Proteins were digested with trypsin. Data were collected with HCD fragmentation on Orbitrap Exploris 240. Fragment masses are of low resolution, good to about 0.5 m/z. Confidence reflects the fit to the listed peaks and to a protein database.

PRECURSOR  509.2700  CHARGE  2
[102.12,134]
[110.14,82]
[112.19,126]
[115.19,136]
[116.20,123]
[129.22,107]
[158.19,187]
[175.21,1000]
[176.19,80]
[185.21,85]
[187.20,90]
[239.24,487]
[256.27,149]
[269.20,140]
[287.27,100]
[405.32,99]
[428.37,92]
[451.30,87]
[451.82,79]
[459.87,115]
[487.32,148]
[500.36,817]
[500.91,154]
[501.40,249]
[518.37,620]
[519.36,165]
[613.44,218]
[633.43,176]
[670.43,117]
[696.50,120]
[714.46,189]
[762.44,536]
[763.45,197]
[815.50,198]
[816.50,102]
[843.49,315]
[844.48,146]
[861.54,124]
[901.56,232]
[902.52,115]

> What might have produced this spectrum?
- VREDLTER (confidence 99%)

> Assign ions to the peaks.
* 158.19 = y1-NH3
* 175.21 = y1
* 239.24 = b2-NH3
* 256.27 = b2
* 287.27 = y2-NH3
* 405.32 = y3
* 459.87 = y7++
* 518.37 = y4
* 519.36 = y4 isotope
* 613.44 = b5
* 633.43 = y5
* 696.50 = b6-H2O
* 714.46 = b6
* 762.44 = y6
* 763.45 = y6 isotope
* 815.50 = a7
* 843.49 = b7
* 844.48 = b7 isotope
* 901.56 = y7-NH3
* 902.52 = y7-NH3 isotope